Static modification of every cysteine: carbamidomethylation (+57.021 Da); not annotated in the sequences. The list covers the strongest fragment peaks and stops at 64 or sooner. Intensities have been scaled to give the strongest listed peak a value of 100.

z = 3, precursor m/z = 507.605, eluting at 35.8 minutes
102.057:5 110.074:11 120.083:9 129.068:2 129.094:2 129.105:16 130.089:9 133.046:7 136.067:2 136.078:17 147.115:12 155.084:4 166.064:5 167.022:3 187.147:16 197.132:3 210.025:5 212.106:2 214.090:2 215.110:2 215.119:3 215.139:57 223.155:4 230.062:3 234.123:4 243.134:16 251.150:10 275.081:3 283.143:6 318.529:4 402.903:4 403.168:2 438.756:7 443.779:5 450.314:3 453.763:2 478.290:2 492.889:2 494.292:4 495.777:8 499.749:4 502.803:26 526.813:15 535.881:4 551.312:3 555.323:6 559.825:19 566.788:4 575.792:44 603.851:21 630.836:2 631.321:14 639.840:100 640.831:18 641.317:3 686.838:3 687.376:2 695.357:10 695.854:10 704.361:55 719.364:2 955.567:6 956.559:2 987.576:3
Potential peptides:
  LECNPTARIYRK [90%]
Mods: only the fixed ones
Elemental formula: C65H109N21O19S
Backbone bonds with an ion: 5 of 11
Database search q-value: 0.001
Source protein: Rap1 GTPase-activating protein 1 (RAP1GAP, P47736)
Measured neutral mass: 1519.793 Da
Order not shown by the fragments: P5-R11
Matched peaks: 136.078 [immonium Y]; 147.115 [y1]; 215.139 [a2]; 243.134 [b2]; 275.081 [int. CN]; 403.168 [b3]; 494.292 [y8-NH3++]; 502.803 [y8++]; 551.312 [y9-NH3++]; 559.825 [y9++]; 630.836 [y10-H2O++]; 631.321 [y10-NH3++]; 639.840 [y10++]; 695.357 [y11-H2O++]; 695.854 [y11-NH3++]; 704.361 [y11++]; 987.576 [y8-NH3]

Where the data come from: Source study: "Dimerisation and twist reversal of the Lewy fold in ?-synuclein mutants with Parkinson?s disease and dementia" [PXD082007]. The origin of the sample is Homo sapiens. Sample conditions: material: brain; extract: sarkosyl-insoluble fraction; clinical group: Parkinson's disease; method: label-free LC-MS/MS, Q Exactive Plus. Proteins were subjected to digestion with trypsin. Peptide fragmentation: HCD.